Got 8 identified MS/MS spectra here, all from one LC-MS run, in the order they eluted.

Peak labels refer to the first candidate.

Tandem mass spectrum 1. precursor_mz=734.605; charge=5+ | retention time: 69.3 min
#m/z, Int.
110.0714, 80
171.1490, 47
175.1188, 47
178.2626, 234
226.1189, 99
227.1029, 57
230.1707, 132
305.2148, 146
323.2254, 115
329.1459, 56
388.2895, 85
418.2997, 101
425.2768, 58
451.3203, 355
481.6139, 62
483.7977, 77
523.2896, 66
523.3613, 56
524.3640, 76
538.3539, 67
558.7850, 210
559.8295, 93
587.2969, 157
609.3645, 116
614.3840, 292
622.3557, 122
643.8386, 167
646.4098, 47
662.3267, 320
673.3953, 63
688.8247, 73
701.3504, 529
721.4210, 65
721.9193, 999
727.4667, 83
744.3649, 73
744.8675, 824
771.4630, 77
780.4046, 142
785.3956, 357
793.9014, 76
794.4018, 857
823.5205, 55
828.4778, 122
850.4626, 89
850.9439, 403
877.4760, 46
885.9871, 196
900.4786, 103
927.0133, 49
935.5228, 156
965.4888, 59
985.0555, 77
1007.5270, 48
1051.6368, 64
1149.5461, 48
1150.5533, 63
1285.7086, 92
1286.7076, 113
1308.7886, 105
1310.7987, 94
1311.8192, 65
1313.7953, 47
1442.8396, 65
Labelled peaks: 721.9193 y10^2 | 794.4018 b12^2 | 744.8675 b11^2 | 701.3504 b10^2 | 850.9439 b13^2 | 785.3956 b12-H2O^2 | 451.3203 y1 | 558.7850 b7^2 | 885.9871 y13^2 | 643.8386 b9^2 | 587.2969 b8^2 | 935.5228 y14^2 | 305.2148 intact tag | 828.4778 y12^2 | 609.3645 y8^2 | 900.4786 b14^2 | 226.1189 internal PQ | 559.8295 y7^2 | 985.0555 y15^2 | 1442.8396 y10 | 673.3953 b3 | 481.6139 y10^3 | 425.2768 y4^2 | 329.1459 internal QEA | 927.0133 y14-NH3^2 | 1007.5270 b16^2 | 877.4760 y13-NH3^2
Candidate: (tmtpro)-DRPQEADGIDSVIVVDNVPQVGPDRLEK(tmtpro), secure
Explained intensity: 65% | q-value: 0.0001 | Source protein: Eukaryotic translation initiation factor 3 subunit B (Eif3b, Q8JZQ9)

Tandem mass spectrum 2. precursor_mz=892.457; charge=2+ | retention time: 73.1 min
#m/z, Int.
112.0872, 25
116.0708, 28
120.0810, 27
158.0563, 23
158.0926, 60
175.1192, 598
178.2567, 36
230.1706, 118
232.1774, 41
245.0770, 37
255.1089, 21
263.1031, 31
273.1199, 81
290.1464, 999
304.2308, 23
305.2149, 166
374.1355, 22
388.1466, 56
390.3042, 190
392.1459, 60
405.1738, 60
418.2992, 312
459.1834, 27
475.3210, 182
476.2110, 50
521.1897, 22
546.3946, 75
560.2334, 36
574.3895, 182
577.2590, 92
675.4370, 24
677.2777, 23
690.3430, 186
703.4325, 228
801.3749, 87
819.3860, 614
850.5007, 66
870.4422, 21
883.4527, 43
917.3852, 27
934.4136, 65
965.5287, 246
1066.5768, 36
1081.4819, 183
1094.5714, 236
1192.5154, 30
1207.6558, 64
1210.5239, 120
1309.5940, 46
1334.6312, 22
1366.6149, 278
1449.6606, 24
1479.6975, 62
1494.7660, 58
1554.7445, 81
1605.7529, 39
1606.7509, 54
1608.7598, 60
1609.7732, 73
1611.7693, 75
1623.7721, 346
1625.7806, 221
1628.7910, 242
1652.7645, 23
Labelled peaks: 290.1464 y2 | 819.3860 y7 | 175.1192 y1 | 418.2992 b1 | 1366.6149 y12 | 965.5287 b6 | 1094.5714 b7 | 703.4325 b4 | 390.3042 a1 | 690.3430 y6 | 1081.4819 y9 | 574.3895 b3 | 475.3210 b2 | 305.2149 intact tag | 1210.5239 y10 | 577.2590 y5 | 801.3749 y7-H2O | 273.1199 y2-NH3 | 546.3946 a3 | 850.5007 b5 | 934.4136 y8 | 1207.6558 b8 | 405.1738 y3 | 158.0926 y1-NH3 | 392.1459 internal EFD | 1494.7660 b11 | 388.1466 y3-NH3 | 476.2110 y4 | 1309.5940 y11 | 883.4527 p-H2O^2 | 245.0770 internal DE | 1066.5768 a7 | 560.2334 y5-NH3 | 263.1031 internal FD | 1192.5154 y10-H2O | 917.3852 y8-NH3 | 459.1834 y4-NH3 | 120.0810 immonium F | 112.0872 immonium R-NH3 | 675.4370 a4 | 521.1897 internal EFDE | 374.1355 internal EFD-H2O
Candidate: (tmtpro)-LGVEFDEITADDR, secure
Explained intensity: 78% | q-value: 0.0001 | Source protein: Fatty acid-binding protein, adipocyte (Fabp4, P04117)

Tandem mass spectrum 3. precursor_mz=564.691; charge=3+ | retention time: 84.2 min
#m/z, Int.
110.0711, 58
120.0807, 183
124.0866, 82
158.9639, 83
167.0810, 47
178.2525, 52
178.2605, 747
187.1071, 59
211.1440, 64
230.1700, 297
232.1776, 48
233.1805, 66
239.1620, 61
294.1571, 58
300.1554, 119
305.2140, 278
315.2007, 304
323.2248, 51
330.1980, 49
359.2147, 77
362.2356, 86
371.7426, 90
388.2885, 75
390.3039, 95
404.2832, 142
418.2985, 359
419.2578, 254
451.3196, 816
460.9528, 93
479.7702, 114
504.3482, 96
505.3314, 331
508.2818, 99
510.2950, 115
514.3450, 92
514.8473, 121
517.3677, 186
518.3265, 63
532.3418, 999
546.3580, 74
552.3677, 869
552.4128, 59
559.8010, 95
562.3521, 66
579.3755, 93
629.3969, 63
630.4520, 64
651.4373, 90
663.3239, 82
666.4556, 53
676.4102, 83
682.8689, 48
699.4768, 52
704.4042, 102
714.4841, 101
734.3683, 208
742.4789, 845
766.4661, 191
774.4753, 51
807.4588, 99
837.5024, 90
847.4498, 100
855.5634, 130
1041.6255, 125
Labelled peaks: 532.3418 b2 | 742.4789 b4 | 451.3196 y1 | 305.2140 intact tag | 419.2578 y5^2 | 404.2832 b1 | 855.5634 b5 | 714.4841 a4 | 504.3482 a2 | 837.5024 y5 | 629.3969 b3
Candidate: (tmtpro)-VQPLLISADK(tmtpro), secure
Explained intensity: 35% | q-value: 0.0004 | Source protein: PHD finger protein 21B (Phf21b, Q8C966)

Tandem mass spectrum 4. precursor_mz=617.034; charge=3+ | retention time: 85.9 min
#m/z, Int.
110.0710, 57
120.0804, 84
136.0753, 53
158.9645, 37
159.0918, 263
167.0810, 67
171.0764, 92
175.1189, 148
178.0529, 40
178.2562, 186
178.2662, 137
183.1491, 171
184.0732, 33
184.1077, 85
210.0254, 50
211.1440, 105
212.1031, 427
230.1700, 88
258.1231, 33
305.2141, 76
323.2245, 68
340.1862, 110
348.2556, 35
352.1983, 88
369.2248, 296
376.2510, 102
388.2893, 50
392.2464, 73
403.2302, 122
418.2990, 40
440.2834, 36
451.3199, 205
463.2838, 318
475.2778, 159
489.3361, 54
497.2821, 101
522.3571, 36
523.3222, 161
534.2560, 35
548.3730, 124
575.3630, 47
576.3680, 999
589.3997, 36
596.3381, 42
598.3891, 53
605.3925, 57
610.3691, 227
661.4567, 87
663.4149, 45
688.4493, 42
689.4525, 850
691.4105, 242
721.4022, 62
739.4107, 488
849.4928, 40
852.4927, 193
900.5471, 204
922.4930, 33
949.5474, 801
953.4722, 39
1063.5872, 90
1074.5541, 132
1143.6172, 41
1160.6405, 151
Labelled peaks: 576.3680 b3 | 689.4525 b4 | 949.5474 y8 | 739.4107 y6 | 212.1031 internal PN | 463.2838 b2 | 369.2248 y3 | 610.3691 y5 | 900.5471 b6 | 852.4927 y7 | 183.1491 internal LP-CO | 475.2778 y8^2 | 1160.6405 y10 | 175.1189 y1 | 548.3730 a3 | 340.1862 internal PLE | 211.1440 internal LP | 497.2821 y4 | 1063.5872 y9 | 352.1983 y3-NH3 | 661.4567 a4 | 184.1077 internal PN-CO | 305.2141 intact tag | 392.2464 b1 | 721.4022 y6-H2O | 1143.6172 y10-NH3
Candidate: (tmtpro)-SALLPNPLELQPPR, secure
Explained intensity: 69% | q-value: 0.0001 | Source protein: Phosphatidylinositol 3,4,5-trisphosphate 5-phosphatase 2 (Inppl1, Q6P549)

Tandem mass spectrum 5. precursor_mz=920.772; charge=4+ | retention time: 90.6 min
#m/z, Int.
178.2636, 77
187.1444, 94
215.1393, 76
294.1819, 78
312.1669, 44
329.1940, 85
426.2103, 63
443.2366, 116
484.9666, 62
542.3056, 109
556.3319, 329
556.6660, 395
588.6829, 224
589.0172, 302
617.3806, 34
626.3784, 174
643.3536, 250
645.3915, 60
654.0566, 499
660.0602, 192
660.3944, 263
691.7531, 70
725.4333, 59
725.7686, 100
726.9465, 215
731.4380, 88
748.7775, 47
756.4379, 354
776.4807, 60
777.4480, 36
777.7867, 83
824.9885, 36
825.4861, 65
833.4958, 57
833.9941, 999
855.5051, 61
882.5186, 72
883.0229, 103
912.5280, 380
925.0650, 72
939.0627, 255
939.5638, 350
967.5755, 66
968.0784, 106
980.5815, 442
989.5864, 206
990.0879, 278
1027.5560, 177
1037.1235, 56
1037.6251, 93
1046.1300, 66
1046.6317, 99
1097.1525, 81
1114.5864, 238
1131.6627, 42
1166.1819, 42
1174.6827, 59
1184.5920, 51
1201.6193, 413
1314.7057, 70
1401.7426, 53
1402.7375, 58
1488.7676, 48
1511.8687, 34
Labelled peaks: 833.9941 b9^2 | 980.5815 b12-H2O^2 | 1201.6193 y12 | 556.6660 b9^3 isotope | 912.5280 y9 | 756.4379 y7 | 939.5638 b11^2 isotope | 556.3319 b9^3 | 589.0172 b10^3 isotope | 990.0879 b12^2 isotope | 660.3944 b12^3 isotope | 939.0627 b11^2 | 643.3536 y6 | 1114.5864 y11 | 588.6829 b10^3 | 726.9465 b7^2 | 989.5864 b12^2 | 660.0602 b12^3 | 1027.5560 y10 | 626.3784 b11^3 | 443.2366 y4 | 542.3056 y5 | 883.0229 b10^2 isotope | 1046.6317 b13^2 isotope | 187.1444 internal LT-CO | 1037.6251 b13-NH3^2 | 731.4380 b14^3 | 329.1940 y3 | 215.1393 internal LT | 882.5186 b10^2 | 1314.7057 y13 | 1046.1300 b13^2 | 825.4861 b9-NH3^2 | 426.2103 y4-NH3 | 484.9666 b7^3 | 855.5051 y8 | 776.4807 b8^2 | 1174.6827 b16-H2O^2 | 1402.7375 y14 isotope | 1037.1235 b13-H2O^2 | 1401.7426 y14 | 1184.5920 y12-NH3 | 1488.7676 y15 | 312.1669 y3-NH3 | 1131.6627 b15-NH3^2 | 824.9885 b9-H2O^2
Candidate: (tmtpro)-K(tmtpro)YRIPADVDPLTITSSLSSDGVLTVNGPR, secure
Explained intensity: 84% | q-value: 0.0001 | Source protein: Alpha-crystallin B chain (Cryab, P23927)

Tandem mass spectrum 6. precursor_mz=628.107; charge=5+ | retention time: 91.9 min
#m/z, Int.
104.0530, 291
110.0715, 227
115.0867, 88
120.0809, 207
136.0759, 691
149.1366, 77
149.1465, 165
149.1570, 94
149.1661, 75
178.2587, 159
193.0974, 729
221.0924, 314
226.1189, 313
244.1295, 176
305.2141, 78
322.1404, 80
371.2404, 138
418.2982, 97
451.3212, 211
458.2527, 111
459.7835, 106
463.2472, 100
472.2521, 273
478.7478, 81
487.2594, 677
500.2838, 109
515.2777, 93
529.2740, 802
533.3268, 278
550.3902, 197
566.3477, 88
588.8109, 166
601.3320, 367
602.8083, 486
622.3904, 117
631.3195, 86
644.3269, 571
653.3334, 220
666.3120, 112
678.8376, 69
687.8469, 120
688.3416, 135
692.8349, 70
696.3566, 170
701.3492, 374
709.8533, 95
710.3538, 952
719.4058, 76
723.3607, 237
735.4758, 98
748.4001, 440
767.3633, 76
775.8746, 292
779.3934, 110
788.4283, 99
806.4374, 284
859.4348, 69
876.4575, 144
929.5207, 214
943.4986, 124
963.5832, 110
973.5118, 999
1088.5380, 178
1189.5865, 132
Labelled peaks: 973.5118 y8-CH4SO | 710.3538 b9^2 | 529.2740 b6^2 | 193.0974 internal GY-CO | 136.0759 immonium Y | 644.3269 b8-H2O^2 | 602.8083 b7^2 | 748.4001 y6-CH4SO | 701.3492 b9-H2O^2 | 601.3320 y5-CH4SO | 221.0924 internal GY | 226.1189 internal PQ | 775.8746 b10^2 | 104.0530 immonium M | 806.4374 b4 | 533.3268 b2 | 472.2521 b5^2 | 110.0715 immonium H | 653.3334 b8^2 | 120.0809 immonium F | 1088.5380 y9-CH4SO | 876.4575 y7-CH4SO | 371.2404 y3-CH4SO | 1189.5865 y10-CH4SO | 943.4986 b5 | 500.2838 y4-CH4SO | 463.2472 b5-H2O^2 | 788.4283 b4-H2O | 418.2982 b1 | 322.1404 internal GYT | 305.2141 intact tag | 767.3633 b10-NH3^2 | 719.4058 b3
Candidate: (tmtpro)-LDWSHNFTNMLGYTDPQFTELM(ox)R, probable
Explained intensity: 71% | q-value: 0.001

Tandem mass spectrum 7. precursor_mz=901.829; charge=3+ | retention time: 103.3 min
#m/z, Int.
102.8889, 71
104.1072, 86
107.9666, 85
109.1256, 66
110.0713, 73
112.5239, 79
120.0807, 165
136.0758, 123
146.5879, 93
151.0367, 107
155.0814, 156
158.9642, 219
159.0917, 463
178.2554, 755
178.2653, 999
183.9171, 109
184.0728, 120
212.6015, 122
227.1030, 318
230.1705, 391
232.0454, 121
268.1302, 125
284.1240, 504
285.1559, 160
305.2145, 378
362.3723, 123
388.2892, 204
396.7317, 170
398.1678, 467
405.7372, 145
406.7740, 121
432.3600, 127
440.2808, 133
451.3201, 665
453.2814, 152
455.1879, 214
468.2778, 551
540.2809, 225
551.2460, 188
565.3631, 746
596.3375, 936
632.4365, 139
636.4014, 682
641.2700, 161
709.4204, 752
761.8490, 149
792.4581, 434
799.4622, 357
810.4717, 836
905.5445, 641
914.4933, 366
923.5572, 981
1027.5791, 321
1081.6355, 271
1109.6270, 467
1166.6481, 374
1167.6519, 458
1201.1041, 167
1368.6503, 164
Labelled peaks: 923.5572 b5 | 596.3375 b2 | 810.4717 b4 | 709.4204 b3 | 565.3631 y2 | 636.4014 y3 | 451.3201 y1 | 905.5445 b5-H2O | 468.2778 b1 | 284.1240 internal GPE | 1109.6270 b6 | 398.1678 internal PEGN | 159.0917 immonium W | 1167.6519 b7 isotope | 792.4581 b4-H2O | 305.2145 intact tag | 1166.6481 b7 | 914.4933 y5 | 799.4622 y4 | 1027.5791 y6 | 227.1030 internal PE | 1081.6355 a6 | 285.1559 internal GNI | 155.0814 internal GP | 440.2808 a1 | 136.0758 immonium Y
Candidate: (tmtpro)-YQITLWGPEGNILDYANK(tmtpro), secure
Explained intensity: 67% | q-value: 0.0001 | Source protein: Alpha-N-acetylglucosaminidase (Naglu, O88325)

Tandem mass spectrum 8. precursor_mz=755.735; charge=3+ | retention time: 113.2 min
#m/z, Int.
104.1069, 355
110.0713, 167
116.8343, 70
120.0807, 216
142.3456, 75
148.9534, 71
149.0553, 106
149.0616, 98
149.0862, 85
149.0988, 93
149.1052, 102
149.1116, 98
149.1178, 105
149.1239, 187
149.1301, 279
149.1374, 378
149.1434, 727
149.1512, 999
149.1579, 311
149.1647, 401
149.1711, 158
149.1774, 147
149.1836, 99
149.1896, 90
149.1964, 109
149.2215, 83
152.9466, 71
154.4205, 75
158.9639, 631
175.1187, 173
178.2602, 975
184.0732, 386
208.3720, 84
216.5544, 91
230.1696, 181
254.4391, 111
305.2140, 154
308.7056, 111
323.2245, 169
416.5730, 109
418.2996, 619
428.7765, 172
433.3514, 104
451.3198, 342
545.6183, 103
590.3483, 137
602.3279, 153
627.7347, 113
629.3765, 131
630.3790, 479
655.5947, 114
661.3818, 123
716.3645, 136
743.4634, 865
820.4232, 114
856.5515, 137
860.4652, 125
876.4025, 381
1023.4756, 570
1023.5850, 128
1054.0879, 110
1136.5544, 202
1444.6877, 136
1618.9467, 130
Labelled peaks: 743.4634 b4 | 418.2996 b1 | 1023.4756 y8 | 630.3790 b3 | 876.4025 y7 | 120.0807 immonium F | 1136.5544 y9 | 175.1187 y1 | 305.2140 intact tag | 602.3279 y5 | 856.5515 b5 | 716.3645 y6
Candidate: (tmtpro)-LPDLISDALFC(cam)NGQIER, secure
Explained intensity: 28% | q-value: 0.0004 | Source protein: Neurexin-1 (Nrxn1, Q9CS84)

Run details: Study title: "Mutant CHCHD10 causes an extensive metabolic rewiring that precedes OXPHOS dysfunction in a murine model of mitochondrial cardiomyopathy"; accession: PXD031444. Sample source (organism): Mus musculus. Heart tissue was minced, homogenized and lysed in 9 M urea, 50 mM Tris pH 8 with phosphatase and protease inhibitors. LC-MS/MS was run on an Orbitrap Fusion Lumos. Sample details: material: heart. For digestion, trypsin was used. The mass spectrometer used was Orbitrap Fusion Lumos, with HCD as the fragmentation method.